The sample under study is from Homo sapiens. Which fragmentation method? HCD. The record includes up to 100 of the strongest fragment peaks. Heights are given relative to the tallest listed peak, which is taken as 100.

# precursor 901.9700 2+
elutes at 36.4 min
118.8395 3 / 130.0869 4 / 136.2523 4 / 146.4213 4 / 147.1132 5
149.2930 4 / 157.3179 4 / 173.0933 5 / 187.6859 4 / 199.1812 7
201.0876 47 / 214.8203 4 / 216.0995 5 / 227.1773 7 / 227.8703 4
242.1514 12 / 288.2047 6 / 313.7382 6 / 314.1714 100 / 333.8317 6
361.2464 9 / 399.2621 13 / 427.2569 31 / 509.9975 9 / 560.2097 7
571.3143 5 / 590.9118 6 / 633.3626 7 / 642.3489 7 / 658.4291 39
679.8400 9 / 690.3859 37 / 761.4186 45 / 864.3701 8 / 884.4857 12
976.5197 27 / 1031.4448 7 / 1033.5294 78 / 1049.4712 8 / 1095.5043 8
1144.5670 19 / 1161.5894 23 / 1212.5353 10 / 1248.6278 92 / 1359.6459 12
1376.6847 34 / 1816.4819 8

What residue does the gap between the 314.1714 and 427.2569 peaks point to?
The two peaks differ by 113.0855; this matches leucine or isoleucine (L/I), residue mass 113.0841.

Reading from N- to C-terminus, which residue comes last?
Lysine, written K.

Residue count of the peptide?
Its length is 18 residues.

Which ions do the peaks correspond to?
b(3) 314.1714
y(13) 1248.6278
y(11) 1033.5294
b(2) 201.0876
y(8) 761.4186
y(7) 690.3859
y(14) 1376.6847
b(4) 427.2569
y(10) 976.5197
y(12) 1161.5894
y(12)-NH3 1144.5670
a(4) 399.2621
y(14)-NH3 1359.6459
int(LQ) 242.1514
y(14)-H2O^2 679.8400
y(3) 361.2464
int(LL-CO) 199.1812
y(6) 633.3626
b(6) 642.3489
int(LL) 227.1773
y(1) 147.1132
int(QS) 216.0995
a(2) 173.0933
y(1)-NH3 130.0869

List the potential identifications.
AELLQSQGSQAGGSQTLK
Assignment confidence: secure
Competing matches: nothing close